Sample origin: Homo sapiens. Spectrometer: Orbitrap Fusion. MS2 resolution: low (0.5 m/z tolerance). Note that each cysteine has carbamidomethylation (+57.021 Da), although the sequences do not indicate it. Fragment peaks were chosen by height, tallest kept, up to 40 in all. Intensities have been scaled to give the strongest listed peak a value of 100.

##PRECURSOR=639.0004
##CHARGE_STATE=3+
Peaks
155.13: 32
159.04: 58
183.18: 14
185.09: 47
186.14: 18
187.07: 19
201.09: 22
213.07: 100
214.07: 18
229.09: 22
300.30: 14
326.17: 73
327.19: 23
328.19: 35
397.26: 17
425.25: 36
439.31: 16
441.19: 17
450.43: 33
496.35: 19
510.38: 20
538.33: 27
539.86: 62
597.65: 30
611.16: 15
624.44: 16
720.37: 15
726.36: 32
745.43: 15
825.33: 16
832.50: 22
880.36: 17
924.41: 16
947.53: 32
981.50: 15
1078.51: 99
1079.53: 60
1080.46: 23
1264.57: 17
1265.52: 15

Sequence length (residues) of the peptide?
16 residues long.

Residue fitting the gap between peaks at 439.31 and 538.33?
The difference is 99.02, which corresponds to valine (V), residue mass 99.07.

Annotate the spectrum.
155.13 y1 +K(+8.01); 720.37 y6; 880.36 y7 +C; 981.50 y8 +T; 328.19 y8+++; 1078.51 y9 +P; 539.86 y9++; 1264.57 y10 +W; 326.17 b3 +IPD; 439.31 b4 +I; 538.33 b5 +V; 183.18 a2; 510.38 a5; 159.04 immonium W; 1079.53 y9 M+1; 1265.52 y10 M+1

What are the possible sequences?
IPDIVLWPTCHDDVVK(+8.01)
Reliability: very strong, 99%